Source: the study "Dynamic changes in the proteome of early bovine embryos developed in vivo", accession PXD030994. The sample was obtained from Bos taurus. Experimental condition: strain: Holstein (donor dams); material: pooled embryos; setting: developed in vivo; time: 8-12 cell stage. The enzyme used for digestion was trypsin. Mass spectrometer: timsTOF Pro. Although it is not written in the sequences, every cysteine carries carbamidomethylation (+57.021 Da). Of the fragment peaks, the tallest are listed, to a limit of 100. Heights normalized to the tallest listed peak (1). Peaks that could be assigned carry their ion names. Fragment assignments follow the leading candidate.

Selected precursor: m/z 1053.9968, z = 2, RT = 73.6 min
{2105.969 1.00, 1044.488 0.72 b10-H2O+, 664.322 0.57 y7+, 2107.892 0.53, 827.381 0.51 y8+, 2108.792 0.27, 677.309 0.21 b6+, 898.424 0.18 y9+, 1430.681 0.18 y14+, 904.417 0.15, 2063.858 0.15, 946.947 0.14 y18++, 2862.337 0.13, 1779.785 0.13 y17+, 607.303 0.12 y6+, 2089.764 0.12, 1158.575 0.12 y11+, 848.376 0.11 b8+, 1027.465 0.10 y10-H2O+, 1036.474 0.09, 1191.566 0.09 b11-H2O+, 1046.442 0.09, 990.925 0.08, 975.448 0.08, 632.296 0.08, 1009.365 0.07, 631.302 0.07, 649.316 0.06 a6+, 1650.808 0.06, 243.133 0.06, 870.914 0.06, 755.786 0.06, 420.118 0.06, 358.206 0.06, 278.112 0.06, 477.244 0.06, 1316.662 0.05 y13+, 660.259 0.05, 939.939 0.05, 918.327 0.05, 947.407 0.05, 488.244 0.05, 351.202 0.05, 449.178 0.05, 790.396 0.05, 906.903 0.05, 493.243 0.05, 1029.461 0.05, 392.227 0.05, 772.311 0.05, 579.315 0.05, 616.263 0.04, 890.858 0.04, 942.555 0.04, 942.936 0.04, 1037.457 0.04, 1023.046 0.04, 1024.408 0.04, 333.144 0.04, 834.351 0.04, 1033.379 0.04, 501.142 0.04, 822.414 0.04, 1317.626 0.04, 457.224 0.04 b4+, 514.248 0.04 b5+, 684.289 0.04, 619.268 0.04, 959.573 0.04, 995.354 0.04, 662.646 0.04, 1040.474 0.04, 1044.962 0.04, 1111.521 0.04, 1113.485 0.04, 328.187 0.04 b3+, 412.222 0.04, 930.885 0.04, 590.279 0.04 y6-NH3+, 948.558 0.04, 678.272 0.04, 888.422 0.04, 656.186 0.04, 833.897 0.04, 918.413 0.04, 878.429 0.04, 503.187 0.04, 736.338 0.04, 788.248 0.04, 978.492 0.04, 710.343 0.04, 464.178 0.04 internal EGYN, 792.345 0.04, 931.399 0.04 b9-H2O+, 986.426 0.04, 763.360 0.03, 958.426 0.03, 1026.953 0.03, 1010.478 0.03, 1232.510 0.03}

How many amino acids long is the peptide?
It has 20 residues.

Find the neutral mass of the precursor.
2105.979 Da, calculated as (m/z − 1.00728) × 2.

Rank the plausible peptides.
DVLEGYNGTIFAYGQTSSGK
Chance of being right: 99%

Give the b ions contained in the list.
b3, b4, b5, b6 and b8.

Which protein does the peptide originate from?
Kinesin-like protein (KIF5B, A0A3Q1MXL6), residues 72 to 91 (other genes whose proteins hold it: 1).